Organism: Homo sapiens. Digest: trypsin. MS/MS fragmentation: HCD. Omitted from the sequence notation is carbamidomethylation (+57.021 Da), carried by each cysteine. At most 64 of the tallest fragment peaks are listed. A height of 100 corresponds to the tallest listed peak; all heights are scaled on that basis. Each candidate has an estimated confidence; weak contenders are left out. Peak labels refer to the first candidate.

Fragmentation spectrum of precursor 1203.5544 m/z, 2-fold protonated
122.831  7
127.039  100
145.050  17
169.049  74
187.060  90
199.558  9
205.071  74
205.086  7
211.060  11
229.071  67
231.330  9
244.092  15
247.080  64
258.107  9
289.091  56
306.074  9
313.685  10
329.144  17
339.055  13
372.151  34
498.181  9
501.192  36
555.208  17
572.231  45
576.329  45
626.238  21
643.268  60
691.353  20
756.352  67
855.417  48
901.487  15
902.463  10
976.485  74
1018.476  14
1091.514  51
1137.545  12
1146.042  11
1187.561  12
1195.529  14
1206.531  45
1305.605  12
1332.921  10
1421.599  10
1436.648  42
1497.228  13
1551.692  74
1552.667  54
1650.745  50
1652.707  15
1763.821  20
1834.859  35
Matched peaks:
576.33,y4
691.35,y5 +D
976.49,y8 +GVE
1091.51,y9 +D
1206.53,y10 +N(deam)
1305.61,y11 +V
1436.65,y12 +M
1551.69,y13 +D
1650.75,y14 +V
1763.82,y15 +L
1834.86,y16 +A
1146.04,y20^2
244.09,b2 +DQ
372.15,b3 +Q
501.19,b4 +E
572.23,b5 +A
643.27,b6 +A
756.35,b7 +L
855.42,b8 +V
555.21,b5-NH3
626.24,b6-NH3
258.11,internal-QE
329.14,internal-QEA
ID: DQQEAALVDMVN(deam)DGVEDLRCK - 90%
Formula: C97H160N28O39S2
Calculated monoisotopic mass: 2405.0839 Da
Intensity explained: 51%
Protein's organism: Homo sapiens
Measured neutral mass: 2405.094 Da